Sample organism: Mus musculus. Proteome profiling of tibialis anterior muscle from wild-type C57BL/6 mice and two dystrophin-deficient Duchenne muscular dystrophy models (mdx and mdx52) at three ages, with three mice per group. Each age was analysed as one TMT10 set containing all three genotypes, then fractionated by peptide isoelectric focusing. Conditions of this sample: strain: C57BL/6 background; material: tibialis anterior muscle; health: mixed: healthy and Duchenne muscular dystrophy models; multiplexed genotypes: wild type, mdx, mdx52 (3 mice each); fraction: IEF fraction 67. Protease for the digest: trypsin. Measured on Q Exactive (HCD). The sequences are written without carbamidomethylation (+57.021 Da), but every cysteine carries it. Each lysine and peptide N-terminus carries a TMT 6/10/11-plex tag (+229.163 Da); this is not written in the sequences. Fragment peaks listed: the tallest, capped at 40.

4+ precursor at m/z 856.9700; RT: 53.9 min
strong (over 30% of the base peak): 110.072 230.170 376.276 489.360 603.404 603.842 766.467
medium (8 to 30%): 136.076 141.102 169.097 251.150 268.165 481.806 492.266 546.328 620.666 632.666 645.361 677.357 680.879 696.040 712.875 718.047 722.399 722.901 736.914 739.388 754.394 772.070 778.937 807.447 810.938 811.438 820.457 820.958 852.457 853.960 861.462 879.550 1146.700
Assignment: FDKIEDM[Oxidation]AM[Oxidation]LTHLNEPAVLYNLK
Confidence: very high, 99%
PTMs: oxidation on M7 and oxidation on M9 | Chemical formula: C146[13C]12H253N32[15N]3O44S2 | Monoisotopic mass: 3423.8391 Da | Precursor error: +3.4 ppm | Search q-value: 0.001 | Observed mass: 3423.851 Da | Order taken from the database: F1-D2, K3-I4, M9-E15, P16-V18
Identified fragments: immonium H 110.072; immonium Y 136.076; internal PA-CO 141.102; internal PA 169.097; cleaved tag 230.170; internal HL 251.150; internal PAV 268.165; y1 376.276; b4(2+) 481.806; y2 489.360; b2 492.266; b5(2+) 546.328; y3 603.404; b6(2+) 603.842; b7(2+) 677.357; b8(2+) 712.875; y4 766.467; precursor-H2O(4+) 852.457; y5 879.550; y8 1146.700